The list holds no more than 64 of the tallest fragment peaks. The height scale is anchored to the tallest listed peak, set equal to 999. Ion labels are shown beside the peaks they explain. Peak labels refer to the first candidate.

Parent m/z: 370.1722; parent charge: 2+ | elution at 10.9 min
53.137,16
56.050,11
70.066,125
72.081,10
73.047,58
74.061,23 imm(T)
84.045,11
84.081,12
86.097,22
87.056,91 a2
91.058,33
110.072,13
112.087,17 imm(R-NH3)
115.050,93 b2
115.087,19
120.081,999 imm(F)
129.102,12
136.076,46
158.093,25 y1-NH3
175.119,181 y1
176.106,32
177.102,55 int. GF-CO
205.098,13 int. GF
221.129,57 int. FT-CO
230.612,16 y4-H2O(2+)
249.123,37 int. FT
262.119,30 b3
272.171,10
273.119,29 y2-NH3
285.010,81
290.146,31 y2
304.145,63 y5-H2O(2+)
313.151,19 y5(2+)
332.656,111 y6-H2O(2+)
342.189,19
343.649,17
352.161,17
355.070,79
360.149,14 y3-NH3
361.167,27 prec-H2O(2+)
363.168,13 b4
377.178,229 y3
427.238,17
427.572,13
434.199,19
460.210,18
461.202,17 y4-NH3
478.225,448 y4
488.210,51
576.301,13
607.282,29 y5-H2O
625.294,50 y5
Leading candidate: GGFTSDR (98%)
Formula: C30H46N10O12
Monoisotopic mass: 738.3297 Da
Error: +0.2 ppm
Cleavages seen: 5 of 6
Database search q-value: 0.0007
Protein match: CCHC-type zinc finger nucleic acid binding protein (CNBP, P62633)
Residues: 35-41
Species: Homo sapiens
Neutral mass: 738.330 Da
Order not shown by the fragments: none

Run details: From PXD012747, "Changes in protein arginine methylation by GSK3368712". The sample under study is from Homo sapiens. The digestion used trypsin. Method used for fragmentation: HCD.